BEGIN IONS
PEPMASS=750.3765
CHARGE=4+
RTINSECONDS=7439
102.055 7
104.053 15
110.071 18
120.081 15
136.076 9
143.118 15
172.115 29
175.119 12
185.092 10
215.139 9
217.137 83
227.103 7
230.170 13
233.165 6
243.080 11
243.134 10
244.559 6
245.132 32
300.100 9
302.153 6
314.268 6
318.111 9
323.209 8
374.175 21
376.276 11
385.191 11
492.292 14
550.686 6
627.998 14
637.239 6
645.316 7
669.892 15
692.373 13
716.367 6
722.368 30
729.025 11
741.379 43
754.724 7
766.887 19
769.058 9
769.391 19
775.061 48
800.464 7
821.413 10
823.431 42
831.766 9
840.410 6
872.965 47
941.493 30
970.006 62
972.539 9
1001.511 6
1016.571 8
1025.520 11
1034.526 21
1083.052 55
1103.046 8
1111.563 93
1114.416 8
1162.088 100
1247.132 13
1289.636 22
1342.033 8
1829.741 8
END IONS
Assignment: (+229.16)-EM(+15.99)GITGPEGHVLSRPEELEAEAVFR
Confidence in the match: strong, 90%
Elemental formula: C127[13C]4H209N34[15N]O43S; Calculated mass: 2997.5069 Da; Bonds covered: 15 of 24; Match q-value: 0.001; Termini: one end was not made by the enzyme
Annotation:
| m/z | ion |
|---|---|
| 102.055 | immonium E |
| 104.053 | immonium M |
| 110.071 | immonium H |
| 120.081 | immonium F |
| 175.119 | y(1) |
| 215.139 | IT internal |
| 227.103 | PE internal |
| 230.170 | cleaved tag |
| 243.134 | EL internal |
| 492.292 | y(4) |
| 627.998 | y(16)³⁺ |
| 645.316 | y(11)²⁺ |
| 692.373 | y(6) |
| 722.368 | y(19)³⁺ |
| 741.379 | y(20)³⁺ |
| 766.887 | y(13)²⁺ |
| 775.061 | y(21)³⁺ |
| 821.413 | y(7) |
| 823.431 | y(14)²⁺ |
| 831.766 | y(23)³⁺ |
| 872.965 | y(15)²⁺ |
| 941.493 | y(16)²⁺ |
| 970.006 | y(17)²⁺ |
| 1025.520 | y(18)-H2O²⁺ |
| 1034.526 | y(18)²⁺ |
| 1083.052 | y(19)²⁺ |
| 1103.046 | y(20)-NH3²⁺ |
| 1111.563 | y(20)²⁺ |
| 1162.088 | y(21)²⁺ |
| 1247.132 | y(23)²⁺ |
| 1289.636 | y(11) |

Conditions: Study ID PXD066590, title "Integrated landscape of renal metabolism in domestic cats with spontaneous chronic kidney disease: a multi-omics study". Source species: Felis catus. Enzyme used for proteolysis: trypsin. Spectrometer: Orbitrap Fusion Lumos.